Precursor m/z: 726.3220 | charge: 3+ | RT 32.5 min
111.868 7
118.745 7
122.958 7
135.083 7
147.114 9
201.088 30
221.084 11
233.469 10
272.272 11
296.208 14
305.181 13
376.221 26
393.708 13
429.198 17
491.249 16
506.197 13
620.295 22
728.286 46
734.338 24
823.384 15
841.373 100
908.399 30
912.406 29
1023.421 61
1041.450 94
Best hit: HTESESGLAELDSSNEDAGTK (confidence 0.99)
Modifications: none
Error: +1.7 ppm
Share of listed intensity explained: 82%
Protein's organism: Homo sapiens
Neutral mass: 2175.944 Da
Residues whose order the peaks leave open: H1-G7, G19-T20
Explained peaks:
147.114	y1
305.181	y3
376.221	y4
491.249	y5
620.295	y6
734.338	y7
908.399	y9
1023.421	y10
728.286	b7
841.373	b8
912.406	b9
1041.450	b10
201.088	int(AE)
429.198	int(AELD)

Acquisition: Taxon: Homo sapiens. Method used for fragmentation: HCD.